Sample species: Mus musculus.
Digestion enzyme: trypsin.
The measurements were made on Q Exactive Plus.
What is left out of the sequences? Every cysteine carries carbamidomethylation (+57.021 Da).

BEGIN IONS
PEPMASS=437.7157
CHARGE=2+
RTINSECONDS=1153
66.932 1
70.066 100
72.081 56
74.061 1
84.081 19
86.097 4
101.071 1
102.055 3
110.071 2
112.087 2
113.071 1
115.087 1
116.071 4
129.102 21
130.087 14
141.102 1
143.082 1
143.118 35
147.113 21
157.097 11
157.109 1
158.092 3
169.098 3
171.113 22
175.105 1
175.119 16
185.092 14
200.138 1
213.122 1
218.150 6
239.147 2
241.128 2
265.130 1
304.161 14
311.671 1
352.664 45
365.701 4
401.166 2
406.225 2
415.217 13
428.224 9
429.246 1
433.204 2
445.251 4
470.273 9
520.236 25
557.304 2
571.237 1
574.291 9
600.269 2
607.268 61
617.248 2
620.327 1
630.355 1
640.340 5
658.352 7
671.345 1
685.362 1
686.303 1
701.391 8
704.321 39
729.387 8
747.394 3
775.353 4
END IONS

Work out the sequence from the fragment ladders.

The precursor m/z of 437.7157 at charge 2+ translates to a neutral mass of 873.417 Da.

The y series is read from the C-terminus and starts from water plus a proton (19.018):
y1 175.119: +156.101 = R
y2 304.161: +129.042 = E
y3 433.204: +129.043 = E
y4 520.236: +87.032 = S
y5 607.268: +87.032 = S
y6 704.321: +97.053 = P
y7 775.353: +71.032 = A
From the final y ion to the whole peptide (MH+): 99.07 = V

The peptide comes out as VAPSSEER, calculated mass 873.419 Da.

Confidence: 99%
What each peak is: 70.066 Imm-P, 72.081 Imm-V, 102.055 Imm-E, 112.087 Imm-R-NH3, 141.102 AP-CO internal, 143.118 a(2), 157.097 PS-CO internal, 157.109 y(1)-H2O, 158.092 y(1)-NH3, 169.098 AP internal, 171.113 b(2), 175.119 y(1), 185.092 PS internal, 304.161 y(2), 352.664 y(6)++, 401.166 PSSE internal, 433.204 y(3), 520.236 y(4), 607.268 y(5), 686.303 y(6)-H2O, 704.321 y(6), 775.353 y(7)